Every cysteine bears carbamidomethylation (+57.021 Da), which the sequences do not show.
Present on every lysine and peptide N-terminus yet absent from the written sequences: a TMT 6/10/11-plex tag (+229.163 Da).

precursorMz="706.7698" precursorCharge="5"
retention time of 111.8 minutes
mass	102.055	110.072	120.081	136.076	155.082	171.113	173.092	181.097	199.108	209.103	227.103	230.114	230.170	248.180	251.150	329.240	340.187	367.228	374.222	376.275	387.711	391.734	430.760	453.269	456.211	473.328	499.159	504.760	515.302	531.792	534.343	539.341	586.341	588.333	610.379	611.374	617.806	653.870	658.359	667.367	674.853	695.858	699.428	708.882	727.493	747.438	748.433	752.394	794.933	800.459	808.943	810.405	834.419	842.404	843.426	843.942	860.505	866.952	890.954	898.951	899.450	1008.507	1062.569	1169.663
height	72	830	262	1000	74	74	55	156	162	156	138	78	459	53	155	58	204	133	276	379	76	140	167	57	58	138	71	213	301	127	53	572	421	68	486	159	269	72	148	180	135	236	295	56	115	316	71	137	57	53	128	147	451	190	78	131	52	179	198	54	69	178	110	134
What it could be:
#1 VADALTQAVAHMDDLPTAM(+15.99)SALSDLHAYK | 80%
#2 VADALTQAVAHM(+15.99)DDLPTAMSALSDLHAYK | 15%
Localization is not certain.
Neutral mass: 3528.813 Da
Peak labels, assuming the first:
m/z 376.275: y1
m/z 539.341: y2
m/z 610.379: y3
m/z 747.438: y4
m/z 374.222: y4^2
m/z 860.505: y5
m/z 430.760: y5^2
m/z 1062.569: y7
m/z 531.792: y7^2
m/z 588.333: y8^2
m/z 667.367: y10^2
m/z 329.240: b1
m/z 515.302: b3
m/z 586.341: b4
m/z 699.428: b5
m/z 800.459: b6
m/z 1169.663: b10
m/z 653.870: b11^2
m/z 834.419: b14^2
m/z 890.954: b15^2
m/z 658.359: y10-18^2
m/z 866.952: y14-17^2
m/z 155.082: internal TA-18
m/z 171.113: internal AV
m/z 173.092: internal TA
m/z 181.097: internal PT-18
m/z 199.108: internal PT
m/z 209.103: internal AH
m/z 230.114: internal TQ
m/z 251.150: internal LH
m/z 499.159: internal HMDD
m/z 110.072: imm H
m/z 136.076: imm Y
m/z 230.170: cleaved tag

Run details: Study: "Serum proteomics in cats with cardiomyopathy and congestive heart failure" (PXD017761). Taxonomy: Felis catus. Conditions of this sample: material: serum. Protease used: trypsin. Instrument for these spectra: Q Exactive.